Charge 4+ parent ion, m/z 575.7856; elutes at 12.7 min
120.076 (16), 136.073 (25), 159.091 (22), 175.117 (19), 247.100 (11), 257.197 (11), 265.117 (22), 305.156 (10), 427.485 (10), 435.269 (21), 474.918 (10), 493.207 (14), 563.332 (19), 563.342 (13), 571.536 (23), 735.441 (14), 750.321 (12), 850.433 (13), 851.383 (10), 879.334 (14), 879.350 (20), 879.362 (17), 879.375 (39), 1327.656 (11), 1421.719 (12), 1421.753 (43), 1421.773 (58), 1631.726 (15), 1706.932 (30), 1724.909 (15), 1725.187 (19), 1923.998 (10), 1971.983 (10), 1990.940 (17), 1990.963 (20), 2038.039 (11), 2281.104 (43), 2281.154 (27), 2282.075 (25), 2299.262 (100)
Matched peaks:
Y immonium	136.073
W immonium	159.091
y1	175.117
a2	265.117
y2-NH3	305.156
y3	435.269
y4	563.332
p-NH3++++	571.536
b5	750.321
y7	850.433
b6	879.362
y12	1421.753
y14	1706.932
y16-NH3	1990.963
Proposed peptide: EYWDRETRSARDTAQIFR
Posterior probability: 0.90
Could also be: none found
Modifications: none; Elemental formula: C99H150N32O32; Error: +1.7 ppm; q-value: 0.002; Protein: HLA class I histocompatibility antigen, alpha chain E (HLA-E, P13747); Species: Homo sapiens; Precursor neutral mass: 2299.113 Da; Order not fixed by the main ion series: E1-D4, T7-R11, D12-A14, I16-F17

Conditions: Organism of origin: Homo sapiens. No enzymatic digestion preceded the measurement of these peptides. What were the spectra measured on? TripleTOF 5600.